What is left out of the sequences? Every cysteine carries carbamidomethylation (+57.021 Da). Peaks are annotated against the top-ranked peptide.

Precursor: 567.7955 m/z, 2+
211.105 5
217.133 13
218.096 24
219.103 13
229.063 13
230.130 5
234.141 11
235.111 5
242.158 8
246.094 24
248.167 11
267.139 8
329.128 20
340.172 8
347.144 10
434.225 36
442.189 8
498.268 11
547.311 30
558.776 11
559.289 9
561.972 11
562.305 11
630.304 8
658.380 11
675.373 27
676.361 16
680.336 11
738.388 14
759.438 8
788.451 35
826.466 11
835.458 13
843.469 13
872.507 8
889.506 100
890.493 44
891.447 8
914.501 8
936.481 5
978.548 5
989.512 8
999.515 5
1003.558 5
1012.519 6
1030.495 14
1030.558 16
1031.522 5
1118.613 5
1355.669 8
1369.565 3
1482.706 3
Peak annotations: y2 248.17, y4 434.23, y5 547.31, y6 675.37, y7 788.45, y8 889.51, b2 246.09, b3 347.14, b2-NH3 229.06, b3-H2O 329.13, a2 218.10, precursor-NH3²⁺ 559.29
Ranking:
- NMTLQLGETK, confident, 99%
Mods: none
Formula: C47H83N13O17S
Calculated mass: 1133.5751 Da
Matched intensity: 46%
Bonds covered: 6 of 9
Precursor neutral mass: 1133.576 Da

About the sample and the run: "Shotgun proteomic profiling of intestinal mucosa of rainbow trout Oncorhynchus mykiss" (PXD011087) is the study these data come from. Sample from Oncorhynchus mykiss. Conditions of this sample: material: posterior intestinal mucosa; treatment: Yersinia ruckeri biotype 2 (A7959-11) bath exposure; time: 3 days post exposure; extract: FASP tryptic digest. Enzymatic digestion was performed using trypsin. Measurements were performed with TripleTOF 5600 as the instrument.